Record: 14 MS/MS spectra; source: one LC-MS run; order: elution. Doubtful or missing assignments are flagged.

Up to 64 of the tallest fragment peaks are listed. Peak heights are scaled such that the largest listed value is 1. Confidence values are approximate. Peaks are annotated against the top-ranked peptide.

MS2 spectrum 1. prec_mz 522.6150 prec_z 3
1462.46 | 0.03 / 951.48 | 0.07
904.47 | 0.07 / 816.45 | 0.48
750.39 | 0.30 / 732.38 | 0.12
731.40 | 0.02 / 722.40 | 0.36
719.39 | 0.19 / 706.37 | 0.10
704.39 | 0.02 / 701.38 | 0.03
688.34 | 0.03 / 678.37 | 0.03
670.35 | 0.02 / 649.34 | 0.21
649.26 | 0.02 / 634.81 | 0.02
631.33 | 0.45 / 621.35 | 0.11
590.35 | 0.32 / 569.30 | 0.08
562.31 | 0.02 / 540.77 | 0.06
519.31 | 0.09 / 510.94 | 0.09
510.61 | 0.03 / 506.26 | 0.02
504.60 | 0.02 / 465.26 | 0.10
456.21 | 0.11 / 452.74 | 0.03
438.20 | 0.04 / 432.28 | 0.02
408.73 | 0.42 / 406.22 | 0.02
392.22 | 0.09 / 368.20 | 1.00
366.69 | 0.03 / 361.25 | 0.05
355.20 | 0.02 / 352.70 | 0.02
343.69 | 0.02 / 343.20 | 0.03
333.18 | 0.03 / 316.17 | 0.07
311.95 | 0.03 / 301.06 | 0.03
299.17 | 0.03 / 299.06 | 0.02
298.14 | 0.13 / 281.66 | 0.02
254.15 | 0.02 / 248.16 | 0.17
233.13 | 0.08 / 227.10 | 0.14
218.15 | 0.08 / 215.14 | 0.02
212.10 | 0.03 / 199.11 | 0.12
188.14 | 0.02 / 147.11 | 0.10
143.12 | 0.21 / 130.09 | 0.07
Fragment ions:
| m/z | ion |
|---|---|
| 147.11 | y1 +K |
| 248.16 | y2 +T |
| 361.25 | y3 +I |
| 432.28 | y4 +A |
| 519.31 | y5 +S |
| 590.35 | y6 +A |
| 719.39 | y7 +E |
| 816.45 | y8 +P |
| 408.73 | y8(2+) |
| 368.20 | b3 +(cam)-RPG |
| 465.26 | b4 +P |
| 233.13 | b4(2+) |
| 562.31 | b5 +P |
| 281.66 | b5(2+) |
| 649.34 | b6 +S |
| 750.39 | b7 +T |
| 130.09 | y1-17 |
| 701.38 | y7-18 |
| 631.33 | b6-18 |
| 316.17 | b6-18(2+) |
| 732.38 | b7-18 |
| 366.69 | b7-18(2+) |
| 621.35 | a6 |
| 722.40 | a7 |
| 199.11 | internal TP |
| 215.14 | internal IT |
| 227.10 | internal PE |
| 298.14 | internal PEA |
| 343.20 | internal ASAI |
| 456.21 | internal PEASA |
| 569.30 | internal PEASAI |
Assignment: (cam)-RPGPPSTPEASAITK
Chance of being right: 0.75
Also possible: another sequence or form, 0.25
Precursor neutral mass: 1564.823 Da

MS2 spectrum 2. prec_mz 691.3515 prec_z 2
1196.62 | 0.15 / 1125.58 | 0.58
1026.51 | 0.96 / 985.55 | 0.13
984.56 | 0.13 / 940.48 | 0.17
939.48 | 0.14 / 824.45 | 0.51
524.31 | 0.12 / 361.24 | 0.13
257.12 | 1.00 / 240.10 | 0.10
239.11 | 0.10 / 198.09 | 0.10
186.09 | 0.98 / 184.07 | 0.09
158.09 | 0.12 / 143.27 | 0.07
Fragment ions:
| m/z | ion |
|---|---|
| 361.24 | y3 +TIK |
| 524.31 | y4 +Y |
| 824.45 | y7 +SGK(fo) |
| 939.48 | y8 +D |
| 1026.51 | y9 +S |
| 1125.58 | y10 +V |
| 1196.62 | y11 +A |
| 186.09 | b2 +NA |
| 257.12 | b3 +A |
| 239.11 | b3-18 |
| 240.10 | b3-17 |
| 158.09 | a2 |
Assignment: NAAVSDSGK(fo)YTIK
Chance of being right: 0.85
Also possible: another sequence or form, 0.15
Modified residues: formylation on K9 | Molecular formula: C59H96N16O22 | Cleavages seen: 7 of 12 | Precursor neutral mass: 1380.688 Da

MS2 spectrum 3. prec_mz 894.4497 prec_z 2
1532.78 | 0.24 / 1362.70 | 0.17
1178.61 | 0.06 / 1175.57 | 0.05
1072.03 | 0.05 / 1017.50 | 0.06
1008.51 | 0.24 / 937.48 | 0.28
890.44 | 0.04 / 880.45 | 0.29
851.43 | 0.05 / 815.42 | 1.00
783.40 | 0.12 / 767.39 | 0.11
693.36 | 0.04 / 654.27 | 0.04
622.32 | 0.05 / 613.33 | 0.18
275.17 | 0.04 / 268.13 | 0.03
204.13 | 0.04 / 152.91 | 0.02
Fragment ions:
| m/z | ion |
|---|---|
| 204.13 | y2 +GK |
| 275.17 | y3 +A |
| 613.33 | y7 |
| 783.40 | y9 +P(ox)G |
| 880.45 | y10 +P |
| 937.48 | y11 +G |
| 1008.51 | y12 +A |
| 1178.61 | y14 +GI |
| 1362.70 | y16 +PS |
| 1532.78 | y18 +P(ox)G |
| 815.42 | y19(2+) +P |
| 851.43 | b10 |
| 1175.57 | b14 |
| 890.44 | b11-18 |
| 268.13 | internal GPP(ox) |
Assignment: TGPP(ox)GPSGIAGPP(ox)GPP(ox)GAAGK
Chance of being right: 0.70
Also possible: another sequence or form, 0.30
Precursor neutral mass: 1786.885 Da

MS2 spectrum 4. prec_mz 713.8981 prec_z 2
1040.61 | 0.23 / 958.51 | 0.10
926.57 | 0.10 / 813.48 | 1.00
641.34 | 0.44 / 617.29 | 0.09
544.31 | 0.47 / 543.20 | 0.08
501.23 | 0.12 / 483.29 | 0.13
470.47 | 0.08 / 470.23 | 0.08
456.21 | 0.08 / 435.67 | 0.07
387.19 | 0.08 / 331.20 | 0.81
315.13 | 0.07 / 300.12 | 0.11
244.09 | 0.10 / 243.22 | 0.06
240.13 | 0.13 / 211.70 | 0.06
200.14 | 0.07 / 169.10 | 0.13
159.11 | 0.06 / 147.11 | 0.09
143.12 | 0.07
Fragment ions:
| m/z | ion |
|---|---|
| 147.11 | y1 +K |
| 331.20 | y3 +PS |
| 544.31 | y5 +GK(fo) |
| 813.48 | y8 +VGI |
| 926.57 | y9 +I |
| 1040.61 | y10 +N |
| 387.19 | b4 |
| 501.23 | b5 +N |
| 169.10 | b2-18 |
| 240.13 | b3-18 |
| 159.11 | a2 |
| 244.09 | internal EN |
| 315.13 | internal AEN |
Assignment: VSAENIVGIGK(fo)PSK
Chance of being right: 0.40
Also possible: another sequence or form, 0.60
Precursor neutral mass: 1425.782 Da

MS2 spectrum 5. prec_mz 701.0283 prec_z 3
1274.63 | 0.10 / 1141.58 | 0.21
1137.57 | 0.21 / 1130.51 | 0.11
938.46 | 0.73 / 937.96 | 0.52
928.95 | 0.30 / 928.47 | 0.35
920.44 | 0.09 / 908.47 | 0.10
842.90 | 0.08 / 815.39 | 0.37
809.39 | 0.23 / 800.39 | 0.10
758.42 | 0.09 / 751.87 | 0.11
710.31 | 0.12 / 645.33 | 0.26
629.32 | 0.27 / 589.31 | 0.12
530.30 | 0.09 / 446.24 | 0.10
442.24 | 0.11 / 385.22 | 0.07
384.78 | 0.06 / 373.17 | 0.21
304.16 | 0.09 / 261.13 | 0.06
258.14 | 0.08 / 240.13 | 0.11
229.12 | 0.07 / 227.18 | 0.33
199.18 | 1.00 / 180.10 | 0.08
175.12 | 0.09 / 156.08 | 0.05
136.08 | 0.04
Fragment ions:
| m/z | ion |
|---|---|
| 385.22 | y3 +HTK |
| 442.24 | y4 +G |
| 589.31 | y5 +F |
| 908.47 | y7 +YK(fo) |
| 1137.57 | y9 +TQ |
| 1274.63 | y10 +H |
| 751.87 | y12(2+) +ID |
| 809.39 | y13(2+) +D |
| 937.96 | y16(2+) +GSI |
| 227.18 | b2 +LL |
| 800.39 | y13-18(2+) |
| 928.95 | y16-18(2+) |
| 199.18 | a2 |
| 229.12 | internal ID |
| 240.13 | internal LGS-18 |
| 258.14 | internal LGS |
| 373.17 | internal GSID |
| 136.08 | immonium Y |
| 938.46 | y16(2+)+i |
Assignment: LLGSIDIDHTQYK(fo)FGHTK
Chance of being right: 0.85
Also possible: another sequence or form, 0.15
Modified residues: formylation on K13 | Molecular formula: C95H145N25O29 | Cleavages seen: 9 of 17 | Precursor neutral mass: 2100.063 Da

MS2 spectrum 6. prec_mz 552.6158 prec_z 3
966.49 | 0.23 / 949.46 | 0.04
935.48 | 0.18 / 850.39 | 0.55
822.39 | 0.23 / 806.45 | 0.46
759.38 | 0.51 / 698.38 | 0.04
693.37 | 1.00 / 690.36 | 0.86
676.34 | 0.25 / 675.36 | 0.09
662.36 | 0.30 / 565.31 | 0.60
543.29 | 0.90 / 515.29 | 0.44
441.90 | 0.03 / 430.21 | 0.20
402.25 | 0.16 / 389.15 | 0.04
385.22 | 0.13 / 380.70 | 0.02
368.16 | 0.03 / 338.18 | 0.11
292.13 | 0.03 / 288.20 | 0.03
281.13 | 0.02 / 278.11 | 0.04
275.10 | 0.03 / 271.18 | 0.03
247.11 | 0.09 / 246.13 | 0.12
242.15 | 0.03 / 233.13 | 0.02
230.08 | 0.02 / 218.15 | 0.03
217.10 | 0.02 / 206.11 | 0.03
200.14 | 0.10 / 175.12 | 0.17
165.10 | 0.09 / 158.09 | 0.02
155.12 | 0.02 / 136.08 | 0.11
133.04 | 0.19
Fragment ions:
| m/z | ion |
|---|---|
| 175.12 | y1 +R |
| 288.20 | y2 +I |
| 402.25 | y3 +N |
| 565.31 | y4 +Y |
| 693.37 | y5 +Q |
| 806.45 | y6 +I |
| 966.49 | y7 +C(cam) |
| 430.21 | b3 +(cam)-RES |
| 543.29 | b4 +I |
| 690.36 | b5 +F |
| 850.39 | b6 +C(cam) |
| 158.09 | y1-17 |
| 271.18 | y2-17 |
| 385.22 | y3-17 |
| 676.34 | y5-17 |
| 949.46 | y7-17 |
| 515.29 | a4 |
| 662.36 | a5 |
| 822.39 | a6 |
| 242.15 | internal IQ |
| 278.11 | internal YN |
| 292.13 | internal QY |
| 133.04 | immonium C(cam) |
| 136.08 | immonium Y |
Assignment: (cam)-RESIFC(cam)IQYNIR
Chance of being right: 0.65
Also possible: RE(cam)SIFC(cam)IQYNIR, 0.05; another sequence or form, 0.30
Too few site-determining ions to place the modification firmly.
Precursor neutral mass: 1654.826 Da

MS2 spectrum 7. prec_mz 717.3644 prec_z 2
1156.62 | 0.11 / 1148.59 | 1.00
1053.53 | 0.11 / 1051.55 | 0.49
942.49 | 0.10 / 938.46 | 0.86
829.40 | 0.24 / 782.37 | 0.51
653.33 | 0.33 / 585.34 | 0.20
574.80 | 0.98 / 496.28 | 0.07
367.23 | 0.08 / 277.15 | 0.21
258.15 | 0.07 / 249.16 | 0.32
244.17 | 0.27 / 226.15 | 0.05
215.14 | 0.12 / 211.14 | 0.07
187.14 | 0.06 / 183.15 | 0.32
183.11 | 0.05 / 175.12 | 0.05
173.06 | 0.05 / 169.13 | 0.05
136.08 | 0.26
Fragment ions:
| m/z | ion |
|---|---|
| 175.12 | y1 +R |
| 653.33 | y5 |
| 782.37 | y6 +E |
| 938.46 | y7 +K(fo) |
| 1051.55 | y8 +L |
| 1148.59 | y9 +P |
| 574.80 | y9(2+) |
| 173.06 | b2 +DG |
| 496.28 | b5 +LPL |
| 258.15 | a3 |
| 183.15 | internal LP-28 |
| 211.14 | internal LP |
| 367.23 | internal PLK(fo) |
| 136.08 | immonium Y |
Assignment: DGLPLK(fo)ESEYVR
Chance of being right: 0.90
Modified residues: formylation on K6 | Molecular formula: C63H100N16O22 | Cleavages seen: 7 of 11 | Precursor neutral mass: 1432.714 Da

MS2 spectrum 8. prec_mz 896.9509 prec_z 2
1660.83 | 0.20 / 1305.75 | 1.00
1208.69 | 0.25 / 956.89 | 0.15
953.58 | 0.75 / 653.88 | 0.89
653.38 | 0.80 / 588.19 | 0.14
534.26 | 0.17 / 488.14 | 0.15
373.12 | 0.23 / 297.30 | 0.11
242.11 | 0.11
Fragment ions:
| m/z | ion |
|---|---|
| 953.58 | y8 |
| 1208.69 | y11 +PGT |
| 1305.75 | y12 +P |
| 653.38 | y12(2+) |
| 373.12 | b3 +DPC(cam) |
| 488.14 | b4 +D |
| 1660.83 | y15-17 |
| 653.88 | y12(2+)+i |
Assignment: DPC(cam)DPPGTPEAIIVK(fo)R
Chance of being right: 0.35
Also possible: another sequence or form, 0.65
Precursor neutral mass: 1791.887 Da

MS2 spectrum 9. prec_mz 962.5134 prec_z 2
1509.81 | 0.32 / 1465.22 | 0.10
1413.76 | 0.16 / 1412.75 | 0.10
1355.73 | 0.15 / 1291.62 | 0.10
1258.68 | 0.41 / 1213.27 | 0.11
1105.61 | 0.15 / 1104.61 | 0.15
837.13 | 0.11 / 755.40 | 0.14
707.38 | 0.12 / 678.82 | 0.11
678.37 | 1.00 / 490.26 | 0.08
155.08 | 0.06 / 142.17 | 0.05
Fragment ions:
| m/z | ion |
|---|---|
| 490.26 | y4 |
| 1104.61 | y9 |
| 1258.68 | y11 +PG |
| 1355.73 | y12 +P |
| 678.37 | y12(2+) |
| 1412.75 | y13 +G |
| 1509.81 | y14 +P |
| 755.40 | y14(2+) |
| 155.08 | internal PG |
| 1105.61 | y9+i |
| 1413.76 | y13+i |
Assignment: VLDSPGPPGPITFK(fo)DVTR
Chance of being right: 0.40
Also possible: another sequence or form, 0.60
Precursor neutral mass: 1923.012 Da

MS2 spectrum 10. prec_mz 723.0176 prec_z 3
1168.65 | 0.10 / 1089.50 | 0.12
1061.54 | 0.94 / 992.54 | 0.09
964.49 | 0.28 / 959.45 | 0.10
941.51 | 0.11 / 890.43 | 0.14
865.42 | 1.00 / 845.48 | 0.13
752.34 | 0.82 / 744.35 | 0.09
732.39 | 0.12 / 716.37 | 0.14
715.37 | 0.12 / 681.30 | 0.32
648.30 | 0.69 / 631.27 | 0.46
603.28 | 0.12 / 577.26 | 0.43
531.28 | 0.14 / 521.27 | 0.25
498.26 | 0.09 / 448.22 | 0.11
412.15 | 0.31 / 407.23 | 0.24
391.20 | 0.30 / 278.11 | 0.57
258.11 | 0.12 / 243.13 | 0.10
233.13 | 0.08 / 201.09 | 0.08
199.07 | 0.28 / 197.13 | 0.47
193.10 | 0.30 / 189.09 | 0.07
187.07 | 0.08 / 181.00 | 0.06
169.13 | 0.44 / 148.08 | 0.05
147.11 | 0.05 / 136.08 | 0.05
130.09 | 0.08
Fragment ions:
| m/z | ion |
|---|---|
| 147.11 | y1 +K |
| 407.23 | y3 +PY |
| 521.27 | y4 +N |
| 681.30 | y5 +C(cam) |
| 752.34 | y6 +A |
| 865.42 | y7 +I |
| 964.49 | y8 +V |
| 1061.54 | y9 +P |
| 531.28 | y9(2+) |
| 278.11 | b2 +(cam)-YG |
| 391.20 | b3 +I |
| 448.22 | b4 +G |
| 577.26 | b5 +E |
| 648.30 | b6 +A |
| 890.43 | b8 +LE |
| 130.09 | y1-17 |
| 959.45 | b9-18 |
| 193.10 | a1 |
| 169.13 | internal PV-28 |
| 187.07 | internal GE |
| 197.13 | internal PV |
| 201.09 | internal EA |
| 243.13 | internal LE |
| 258.11 | internal GEA |
| 136.08 | immonium Y |
Assignment: (cam)-YGIGEALESEPVIAC(cam)NPYK
Chance of being right: 0.75
Also possible: another sequence or form, 0.25
Precursor neutral mass: 2166.031 Da

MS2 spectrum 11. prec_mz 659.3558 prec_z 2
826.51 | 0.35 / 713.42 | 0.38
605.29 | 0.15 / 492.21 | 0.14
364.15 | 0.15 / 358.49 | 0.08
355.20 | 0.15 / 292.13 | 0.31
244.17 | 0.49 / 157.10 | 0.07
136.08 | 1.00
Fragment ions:
| m/z | ion |
|---|---|
| 244.17 | y2 +PK |
| 713.42 | y6 |
| 826.51 | y7 +L |
| 364.15 | b3 +(fo)-TAY |
| 492.21 | b4 +Q |
| 605.29 | b5 +L |
| 355.20 | y3-18 |
| 292.13 | internal YQ |
| 136.08 | immonium Y |
Assignment: (fo)-TAYQLLVQEPK
Chance of being right: 0.40
Also possible: another sequence or form, 0.60
Precursor neutral mass: 1316.697 Da

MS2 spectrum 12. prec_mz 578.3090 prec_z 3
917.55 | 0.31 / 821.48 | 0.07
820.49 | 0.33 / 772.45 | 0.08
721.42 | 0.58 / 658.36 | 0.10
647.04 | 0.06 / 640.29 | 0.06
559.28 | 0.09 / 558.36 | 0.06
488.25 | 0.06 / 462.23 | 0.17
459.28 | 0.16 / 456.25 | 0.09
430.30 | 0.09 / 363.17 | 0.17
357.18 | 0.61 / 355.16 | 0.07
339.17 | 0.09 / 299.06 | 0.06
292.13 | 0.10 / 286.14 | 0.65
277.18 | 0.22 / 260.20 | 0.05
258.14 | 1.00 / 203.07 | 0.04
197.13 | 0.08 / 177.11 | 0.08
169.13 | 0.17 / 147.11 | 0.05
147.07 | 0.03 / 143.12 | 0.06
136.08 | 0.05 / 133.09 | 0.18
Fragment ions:
| m/z | ion |
|---|---|
| 147.11 | y1 +K |
| 260.20 | y2 +I |
| 430.30 | y4 +AV |
| 558.36 | y5 +Q |
| 721.42 | y6 +Y |
| 820.49 | y7 +V |
| 917.55 | y8 +P |
| 459.28 | y8(2+) |
| 286.14 | b2 +(cam)-DL |
| 357.18 | b3 +A |
| 456.25 | b4 +V |
| 339.17 | b3-18 |
| 640.29 | b6-18 |
| 258.14 | a2 |
| 169.13 | internal PV-28 |
| 197.13 | internal PV |
| 203.07 | internal DS |
| 292.13 | internal YQ |
| 363.17 | internal YQA |
| 462.23 | internal VYQA |
| 488.25 | internal PVYQ |
| 559.28 | internal PVYQA |
| 658.36 | internal PVYQAV |
| 136.08 | immonium Y |
Assignment: (cam)-DLAVDSASPVYQAVIK
Chance of being right: 0.70
Also possible: another sequence or form, 0.30
Precursor neutral mass: 1731.905 Da

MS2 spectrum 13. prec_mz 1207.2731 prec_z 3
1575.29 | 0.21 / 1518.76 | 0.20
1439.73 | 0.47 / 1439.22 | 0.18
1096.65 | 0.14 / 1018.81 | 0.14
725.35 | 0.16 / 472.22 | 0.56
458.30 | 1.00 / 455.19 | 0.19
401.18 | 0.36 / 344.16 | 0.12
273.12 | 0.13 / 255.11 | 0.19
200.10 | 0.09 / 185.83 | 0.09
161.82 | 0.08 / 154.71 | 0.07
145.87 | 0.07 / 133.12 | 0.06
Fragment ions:
| m/z | ion |
|---|---|
| 458.30 | y4 |
| 1096.65 | y10 |
| 1439.22 | y26(2+) |
| 273.12 | b2 +(cam)-NT |
| 344.16 | b3 +A |
| 401.18 | b4 +G |
| 472.22 | b5 +A |
| 255.11 | b2-18 |
| 455.19 | b5-17 |
| 725.35 | b8-18 |
| 200.10 | internal AGA |
| 1439.73 | y26(2+)+i |
Assignment: (cam)-NTAGAISAPSESTGTIIC(cam)KDEYEAPTIVLDPTIK
Chance of being right: 0.40
Also possible: another sequence or form, 0.60
Precursor neutral mass: 3618.797 Da

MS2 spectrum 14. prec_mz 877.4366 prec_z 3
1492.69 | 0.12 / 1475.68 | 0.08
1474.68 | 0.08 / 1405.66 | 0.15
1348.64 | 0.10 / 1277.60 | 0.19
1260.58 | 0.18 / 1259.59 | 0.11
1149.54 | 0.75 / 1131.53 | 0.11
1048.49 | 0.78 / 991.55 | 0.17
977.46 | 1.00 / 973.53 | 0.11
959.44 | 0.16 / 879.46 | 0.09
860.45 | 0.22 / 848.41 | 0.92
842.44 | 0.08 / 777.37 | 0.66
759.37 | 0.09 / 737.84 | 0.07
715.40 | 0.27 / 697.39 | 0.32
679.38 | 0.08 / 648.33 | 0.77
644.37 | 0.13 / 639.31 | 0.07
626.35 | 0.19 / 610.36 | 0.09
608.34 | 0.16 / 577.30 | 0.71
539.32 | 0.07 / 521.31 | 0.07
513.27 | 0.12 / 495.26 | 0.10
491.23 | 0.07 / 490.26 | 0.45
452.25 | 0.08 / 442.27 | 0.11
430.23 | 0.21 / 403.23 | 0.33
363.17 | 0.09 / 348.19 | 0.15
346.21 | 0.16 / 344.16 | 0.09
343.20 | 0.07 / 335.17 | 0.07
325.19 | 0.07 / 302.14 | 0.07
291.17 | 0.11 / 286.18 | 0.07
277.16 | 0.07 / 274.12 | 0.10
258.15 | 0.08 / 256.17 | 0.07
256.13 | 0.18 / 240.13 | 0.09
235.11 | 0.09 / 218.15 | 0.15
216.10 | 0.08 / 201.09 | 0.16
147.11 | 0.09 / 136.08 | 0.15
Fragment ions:
| m/z | ion |
|---|---|
| 147.11 | y1 +K |
| 218.15 | y2 +A |
| 346.21 | y4 +GA |
| 403.23 | y5 +G |
| 490.26 | y6 +S |
| 577.30 | y7 +S |
| 648.33 | y8 +A |
| 777.37 | y9 +E |
| 848.41 | y10 +A |
| 977.46 | y11 +E |
| 1048.49 | y12 +A |
| 1149.54 | y13 +T |
| 1277.60 | y14 +Q |
| 1348.64 | y15 +A |
| 1405.66 | y16 +G |
| 1492.69 | y17 +S |
| 430.23 | b4 |
| 644.37 | b6 +TL |
| 715.40 | b7 +A |
| 991.55 | b9 +YL |
| 759.37 | y9-18 |
| 959.44 | y11-18 |
| 1131.53 | y13-18 |
| 1259.59 | y14-18 |
| 1260.58 | y14-17 |
| 1474.68 | y17-18 |
| 737.84 | y17-18(2+) |
| 256.13 | b3-18 |
| 513.27 | b5-18 |
| 626.35 | b6-18 |
| 697.39 | b7-18 |
| 860.45 | b8-18 |
| 973.53 | b9-18 |
| 201.09 | internal AE |
| 216.10 | internal SGA |
| 235.11 | internal AY |
| 240.13 | internal K(fo)T-18 |
| 256.17 | internal VK(fo) |
| 258.15 | internal K(fo)T |
| 277.16 | internal YL |
| 286.18 | internal TLA |
| 302.14 | internal TAE |
| 325.19 | internal SVK(fo)-18 |
| 343.20 | internal SVK(fo) |
| 344.16 | internal SGAQ |
| 348.19 | internal LAY |
| 363.17 | internal FSGA |
| 442.27 | internal K(fo)TLA |
| 495.26 | internal AYLF |
| 136.08 | immonium Y |
| 1475.68 | y17-18+i |
Assignment: SSVK(fo)TLAYLFSGAQTAEAEASSGGAAK
Chance of being right: 0.90
Modified residues: formylation on K4 | Molecular formula: C113H180N30O42 | Cleavages seen: 20 of 26 | Precursor neutral mass: 2629.288 Da

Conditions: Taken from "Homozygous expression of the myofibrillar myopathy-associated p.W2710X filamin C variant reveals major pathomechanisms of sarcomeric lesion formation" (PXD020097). The specimen is from Mus musculus. The sample: material: soleus muscle fiber sarcoplasm, laser-microdissected; extract: tryptic digest. The peptides come from proteins digested with trypsin. Note that the instrument was Q Exactive.